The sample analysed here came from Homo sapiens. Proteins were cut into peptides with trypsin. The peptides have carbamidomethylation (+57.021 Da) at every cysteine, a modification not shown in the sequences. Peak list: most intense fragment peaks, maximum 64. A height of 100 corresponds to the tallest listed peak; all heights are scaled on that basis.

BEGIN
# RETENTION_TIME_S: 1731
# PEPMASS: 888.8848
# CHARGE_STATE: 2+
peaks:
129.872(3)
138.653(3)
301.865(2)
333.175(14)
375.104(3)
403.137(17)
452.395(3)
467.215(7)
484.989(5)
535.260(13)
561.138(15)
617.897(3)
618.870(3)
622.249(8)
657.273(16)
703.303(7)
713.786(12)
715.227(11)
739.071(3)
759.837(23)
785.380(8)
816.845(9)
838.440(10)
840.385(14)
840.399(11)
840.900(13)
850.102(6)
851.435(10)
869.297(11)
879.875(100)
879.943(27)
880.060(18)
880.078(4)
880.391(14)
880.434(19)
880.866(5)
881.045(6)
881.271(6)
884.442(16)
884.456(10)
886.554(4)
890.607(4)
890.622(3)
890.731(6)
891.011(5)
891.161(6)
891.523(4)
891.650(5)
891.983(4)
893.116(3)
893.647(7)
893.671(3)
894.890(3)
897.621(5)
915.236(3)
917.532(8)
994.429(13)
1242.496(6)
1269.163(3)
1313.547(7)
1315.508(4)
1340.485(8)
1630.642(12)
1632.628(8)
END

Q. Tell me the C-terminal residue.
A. Lysine, K.

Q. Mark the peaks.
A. 333.175 y3 +GEK, 535.260 y5 +AM, 703.303 y11^2, 759.837 y12^2 +L, 785.380 b6, 884.442 b7 +V, 1242.496 b9 +Y(ph)D, 1313.547 b10 +A, 657.273 b10^2, 1630.642 b13 +MGE, 713.786 b11-H2O^2, 879.875 prec-H2O^2, 561.138 int. Y(ph)DAM

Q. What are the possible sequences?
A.
  EELREQVY(ph)DAMGEK [very high, 99%]

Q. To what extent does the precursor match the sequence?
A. Since the calculated m/z is 888.8791, the error works out to +6.4 ppm.

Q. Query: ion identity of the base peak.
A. m/z 879.875 is identified as prec-H2O^2, representing the whole peptide after loss of water.

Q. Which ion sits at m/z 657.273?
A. The signal at m/z 657.273 corresponds to b10^2, namely the first 10 residues (EELREQVYDA), charge 2+.